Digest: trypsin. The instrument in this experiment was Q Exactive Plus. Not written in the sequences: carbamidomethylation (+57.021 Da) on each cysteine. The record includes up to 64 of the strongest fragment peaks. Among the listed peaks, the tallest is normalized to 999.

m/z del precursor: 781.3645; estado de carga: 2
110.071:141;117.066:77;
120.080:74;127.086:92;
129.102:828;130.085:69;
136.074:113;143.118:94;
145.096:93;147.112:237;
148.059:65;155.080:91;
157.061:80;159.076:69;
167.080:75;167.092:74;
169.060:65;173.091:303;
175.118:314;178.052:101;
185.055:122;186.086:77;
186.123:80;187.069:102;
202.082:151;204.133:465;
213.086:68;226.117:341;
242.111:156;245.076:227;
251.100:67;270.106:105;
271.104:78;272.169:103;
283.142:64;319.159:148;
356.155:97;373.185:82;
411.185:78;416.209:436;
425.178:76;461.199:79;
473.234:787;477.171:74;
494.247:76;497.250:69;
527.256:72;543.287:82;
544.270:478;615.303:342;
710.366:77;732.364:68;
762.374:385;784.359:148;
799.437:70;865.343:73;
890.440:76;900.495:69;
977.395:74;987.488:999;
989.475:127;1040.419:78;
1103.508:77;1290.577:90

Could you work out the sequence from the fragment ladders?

Converting the precursor at m/z 781.3645 (2+) to neutral mass gives 1560.714 Da.

y series (read from the C-terminus; start 19.018, water plus a proton):
y1 147.112: +128.094 = K
y2 204.133: +57.021 = G
y3 319.159: +115.026 = D
y4 416.209: +97.050 = P
y5 473.234: +57.025 = G
y6 544.270: +71.036 = A
y7 615.303: +71.033 = A
y8 762.374: +147.071 = F
y9 890.440: +128.066 = Q
y10 987.488: +97.048 = P
Subtracting the last y ion from MH+: 574.23 = a gap (residues unknown)

The b-ion series, read from the N-terminus, with a start of 1.007 (one proton):
b2 173.091: +172.084 = a gap, perhaps A + T
b? 461.199: +288.108 = a gap, perhaps C(+57.02) + K, or C(+57.02) + Q

Joining the ladders at b 461.199 and y 987.488: 114.04 = N

These steps get as far as [172.084 Da][288.108 Da]NPQFAAGPDGK, leaving the gaps open.

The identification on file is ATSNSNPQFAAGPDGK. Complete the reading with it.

Gap 172.084 -> AT (172.085)
Gap 288.108 -> SNS (288.107)
Peptide mass: 1560.717 Da (calculated).

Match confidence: high, 99%
Peak assignments:
120.080	immonium F
129.102	y1-H2O
130.085	y1-NH3
145.096	a2
147.112	y1
155.080	b2-H2O
173.091	b2
186.123	y2-H2O
202.082	int. SN
204.133	y2
213.086	int. PD
226.117	int. PQ
242.111	b3-H2O
270.106	int. GPD
319.159	y3
356.155	b4-H2O
373.185	int. PQF
416.209	y4
461.199	b5
473.234	y5
494.247	y10++
544.270	y6
615.303	y7
762.374	y8
890.440	y9
987.488	y10